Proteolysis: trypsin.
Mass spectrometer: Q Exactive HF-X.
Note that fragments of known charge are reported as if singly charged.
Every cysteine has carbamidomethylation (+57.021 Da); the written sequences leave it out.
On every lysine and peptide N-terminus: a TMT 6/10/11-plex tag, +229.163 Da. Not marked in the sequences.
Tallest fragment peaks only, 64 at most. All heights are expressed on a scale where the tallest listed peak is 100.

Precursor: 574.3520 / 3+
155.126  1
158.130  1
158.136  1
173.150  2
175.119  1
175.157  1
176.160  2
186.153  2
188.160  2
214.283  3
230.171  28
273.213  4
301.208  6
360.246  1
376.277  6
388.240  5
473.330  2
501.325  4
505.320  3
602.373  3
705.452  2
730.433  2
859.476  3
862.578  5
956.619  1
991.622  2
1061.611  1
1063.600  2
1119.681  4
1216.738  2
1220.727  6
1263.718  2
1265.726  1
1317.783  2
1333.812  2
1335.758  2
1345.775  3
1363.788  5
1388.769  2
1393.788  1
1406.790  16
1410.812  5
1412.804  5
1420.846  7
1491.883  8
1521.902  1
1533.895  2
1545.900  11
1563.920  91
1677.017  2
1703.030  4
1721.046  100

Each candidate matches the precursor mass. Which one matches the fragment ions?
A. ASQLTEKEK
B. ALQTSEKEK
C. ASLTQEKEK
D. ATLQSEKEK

C = ASLTQEKEK. Matches (b and y ions) = 12 for A, 10 for B, 16 for C and 10 for D.

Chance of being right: 99%
Assignments: whole tag 230.171, a1 273.213, b1 301.208, a2 360.246, y1 376.277, b2 388.240, a3 473.330, b3 501.325, y2 505.320, b4 602.373, b5 730.433, b6 859.476, y3 862.578, y4 991.622, y5 1119.681, b7 1216.738, y6 1220.727, a8 1317.783, y7 1333.812, b8 1345.775, y8 1420.846, prec 1721.046